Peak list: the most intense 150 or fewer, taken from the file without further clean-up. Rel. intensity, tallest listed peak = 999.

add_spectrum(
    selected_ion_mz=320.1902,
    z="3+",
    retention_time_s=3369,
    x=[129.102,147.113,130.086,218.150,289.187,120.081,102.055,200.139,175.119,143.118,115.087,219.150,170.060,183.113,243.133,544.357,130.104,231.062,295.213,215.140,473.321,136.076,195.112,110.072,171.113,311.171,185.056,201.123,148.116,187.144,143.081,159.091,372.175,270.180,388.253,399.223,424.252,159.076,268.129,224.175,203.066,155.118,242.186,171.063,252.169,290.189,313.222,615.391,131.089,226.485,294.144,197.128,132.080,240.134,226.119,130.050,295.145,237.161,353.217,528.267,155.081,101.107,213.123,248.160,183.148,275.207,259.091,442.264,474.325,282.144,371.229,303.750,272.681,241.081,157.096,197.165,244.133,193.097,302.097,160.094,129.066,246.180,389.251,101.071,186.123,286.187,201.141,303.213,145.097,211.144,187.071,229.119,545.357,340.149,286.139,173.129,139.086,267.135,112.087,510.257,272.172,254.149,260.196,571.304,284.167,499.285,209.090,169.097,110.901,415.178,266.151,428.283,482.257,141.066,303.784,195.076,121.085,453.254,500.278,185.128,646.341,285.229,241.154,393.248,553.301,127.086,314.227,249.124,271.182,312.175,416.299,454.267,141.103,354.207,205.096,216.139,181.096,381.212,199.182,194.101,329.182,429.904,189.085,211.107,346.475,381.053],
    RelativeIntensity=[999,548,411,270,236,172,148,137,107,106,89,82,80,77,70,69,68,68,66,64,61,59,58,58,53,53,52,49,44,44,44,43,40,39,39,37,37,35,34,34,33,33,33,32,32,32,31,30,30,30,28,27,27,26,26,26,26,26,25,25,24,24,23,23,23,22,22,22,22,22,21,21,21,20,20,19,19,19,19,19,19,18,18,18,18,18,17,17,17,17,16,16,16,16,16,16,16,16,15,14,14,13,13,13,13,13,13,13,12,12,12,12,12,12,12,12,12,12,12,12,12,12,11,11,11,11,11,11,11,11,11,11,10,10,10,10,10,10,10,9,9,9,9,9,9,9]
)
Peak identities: 101.107 Imm-K, 102.055 Imm-E, 129.102 y1-H2O+, 130.086 y1-NH3+, 130.104 y1-H2O+ iso1, 131.089 y1-NH3+ iso1, 145.097 y3++, 147.113 y1+, 148.116 y1+ iso1, 183.113 b2-NH3+, 200.139 b2+, 201.123 y2-NH3+, 201.141 b2+ iso1, 213.123 b4-NH3++, 218.150 y2+, 285.229 a3+, 289.187 y3+, 290.189 y3+ iso1, 295.213 b3-H2O+, 313.222 b3+, 314.227 b3+ iso1, 371.229 y4-NH3+, 372.175 int. LEE, 388.253 y4+, 424.252 b4-H2O+, 442.264 b4+, 499.285 y5-H2O+, 553.301 b5-H2O+, 571.304 b5+, 646.341 y6+
Best hit: AKLEEVAAK 99%
Modifications: none
Calculated mass: 957.5495 Da
Precursor error: -0.8 ppm
Bonds covered: 7 of 8
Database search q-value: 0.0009
Source protein: Arginine kinase 1 (Argk1, P48610)
Protein positions: 295-303

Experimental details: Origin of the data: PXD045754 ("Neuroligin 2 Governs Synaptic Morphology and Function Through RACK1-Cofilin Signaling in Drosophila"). In terms of species, the sample is from Drosophila melanogaster. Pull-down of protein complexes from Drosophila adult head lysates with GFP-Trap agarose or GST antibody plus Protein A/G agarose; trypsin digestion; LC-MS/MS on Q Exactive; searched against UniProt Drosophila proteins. Recorded for this sample: extract: affinity pull-down. Proteolytic enzyme: trypsin. Run on Q Exactive, fragmented with HCD.